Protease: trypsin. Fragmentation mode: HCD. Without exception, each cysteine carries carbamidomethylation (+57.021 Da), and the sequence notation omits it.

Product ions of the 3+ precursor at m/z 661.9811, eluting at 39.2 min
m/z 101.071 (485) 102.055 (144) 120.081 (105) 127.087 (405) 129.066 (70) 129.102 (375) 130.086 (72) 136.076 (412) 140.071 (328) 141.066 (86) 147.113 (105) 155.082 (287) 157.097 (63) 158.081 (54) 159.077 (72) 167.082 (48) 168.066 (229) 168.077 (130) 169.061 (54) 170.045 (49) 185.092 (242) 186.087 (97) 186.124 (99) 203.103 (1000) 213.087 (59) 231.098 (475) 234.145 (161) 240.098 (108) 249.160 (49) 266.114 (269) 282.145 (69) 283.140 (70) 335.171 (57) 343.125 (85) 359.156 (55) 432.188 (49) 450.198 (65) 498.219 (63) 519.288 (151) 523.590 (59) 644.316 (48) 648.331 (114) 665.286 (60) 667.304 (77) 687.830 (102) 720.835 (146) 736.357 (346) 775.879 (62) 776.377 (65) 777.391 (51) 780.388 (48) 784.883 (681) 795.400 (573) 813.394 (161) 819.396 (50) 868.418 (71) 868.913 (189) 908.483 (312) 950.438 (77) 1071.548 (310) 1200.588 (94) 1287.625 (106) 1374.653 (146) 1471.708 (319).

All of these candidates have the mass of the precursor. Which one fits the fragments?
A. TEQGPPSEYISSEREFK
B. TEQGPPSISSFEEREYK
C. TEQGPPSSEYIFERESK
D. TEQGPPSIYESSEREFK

Best fit: C
Counting the matched b and y ions gives 12 for A, 11 for B, 18 for C and 12 for D.

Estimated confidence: 99%
Explained peaks: [(101.07, "Imm-Q"), (102.06, "Imm-E"), (120.08, "Imm-F"), (127.09, "internal GP-CO"), (129.10, "y1-H2O"), (130.09, "y1-NH3"), (136.08, "Imm-Y"), (147.11, "y1"), (155.08, "internal GP"), (157.10, "internal PS-CO"), (167.08, "internal PS-H2O"), (185.09, "internal PS"), (186.09, "internal QG"), (203.10, "a2"), (213.09, "b2-H2O"), (231.10, "b2"), (234.15, "y2"), (282.15, "internal PPS"), (283.14, "internal QGP"), (359.16, "b3"), (498.22, "internal PPSSE"), (519.29, "y4"), (644.32, "y10(2+)"), (648.33, "y5"), (687.83, "y11(2+)"), (736.36, "y12(2+)"), (775.88, "y13-H2O(2+)"), (776.38, "y13-NH3(2+)"), (777.39, "y6-H2O"), (784.88, "y13(2+)"), (795.40, "y6"), (813.39, "y14(2+)"), (868.42, "y15-H2O(2+)"), (868.91, "y15-NH3(2+)"), (908.48, "y7"), (1071.55, "y8"), (1200.59, "y9"), (1287.63, "y10"), (1374.65, "y11"), (1471.71, "y12")]